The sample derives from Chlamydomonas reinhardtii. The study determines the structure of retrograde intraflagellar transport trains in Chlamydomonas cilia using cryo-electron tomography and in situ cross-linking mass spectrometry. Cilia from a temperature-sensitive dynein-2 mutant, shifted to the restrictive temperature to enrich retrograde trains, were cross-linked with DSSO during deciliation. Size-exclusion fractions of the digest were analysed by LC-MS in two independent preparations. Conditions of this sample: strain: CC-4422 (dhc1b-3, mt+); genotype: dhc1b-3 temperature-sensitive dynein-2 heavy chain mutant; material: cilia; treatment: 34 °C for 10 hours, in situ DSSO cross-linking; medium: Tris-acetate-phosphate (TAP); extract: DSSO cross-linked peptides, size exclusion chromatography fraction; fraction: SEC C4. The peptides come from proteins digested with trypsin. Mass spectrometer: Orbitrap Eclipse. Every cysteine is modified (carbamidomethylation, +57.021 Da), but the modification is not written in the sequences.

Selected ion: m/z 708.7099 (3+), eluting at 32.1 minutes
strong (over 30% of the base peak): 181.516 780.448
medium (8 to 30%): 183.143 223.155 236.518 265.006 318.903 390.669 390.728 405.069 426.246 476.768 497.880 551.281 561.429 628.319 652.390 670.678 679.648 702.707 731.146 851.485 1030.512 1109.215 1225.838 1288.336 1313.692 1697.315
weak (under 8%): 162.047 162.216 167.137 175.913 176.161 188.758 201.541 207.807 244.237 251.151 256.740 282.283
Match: RAGLVDTTTDAATAGAVQHLR (0.90)
PTMs: none | Elemental formula: C88H150N30O31 | Calculated mass: 2123.1083 Da | Explained intensity: 29% | Cleavages seen: 6 of 20 | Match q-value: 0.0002 | Protein: Uncharacterized protein (CHLRE_12g555950v5, A0A2K3D5V4) | Observed mass: 2123.108 Da
Fragment assignments:
mz,ion
390.73,y7(2+)
426.25,y8(2+)
476.77,y9(2+)
551.28,b11(2+)
628.32,b13-H2O(2+)
652.39,y5
702.71,parent-H2O(3+)
780.45,y7
851.49,y8
1030.51,b10